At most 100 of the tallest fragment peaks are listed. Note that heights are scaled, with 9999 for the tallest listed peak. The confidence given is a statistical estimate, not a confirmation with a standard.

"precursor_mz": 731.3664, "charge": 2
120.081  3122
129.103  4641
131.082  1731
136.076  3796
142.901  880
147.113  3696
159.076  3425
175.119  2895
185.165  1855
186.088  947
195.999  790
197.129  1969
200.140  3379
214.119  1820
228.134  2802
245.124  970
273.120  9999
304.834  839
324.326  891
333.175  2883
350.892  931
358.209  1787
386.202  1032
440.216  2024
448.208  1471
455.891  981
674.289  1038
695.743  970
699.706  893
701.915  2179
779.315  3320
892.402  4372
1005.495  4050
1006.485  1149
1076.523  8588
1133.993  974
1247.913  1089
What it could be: {"SANIALIN[-17.0265]YADGEK": "likely"}
Matched peaks:
129.103	y_1-H2O
131.082	a_2
136.076	imm. Y
147.113	y_1
159.076	b_2
186.088	internal-AN
200.140	internal-NI-CO
228.134	internal-NI
245.124	a_3
273.120	b_3
333.175	y_3
358.209	a_4
386.202	b_4
440.216	b_5-NH3
779.315	y_7
892.402	y_8
1005.495	y_9
1076.523	y_10

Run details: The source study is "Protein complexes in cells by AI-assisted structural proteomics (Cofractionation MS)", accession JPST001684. Species: Bacillus subtilis subsp. subtilis str. 168. The sample: strain: 168. Protease: trypsin. Data were collected on Q Exactive.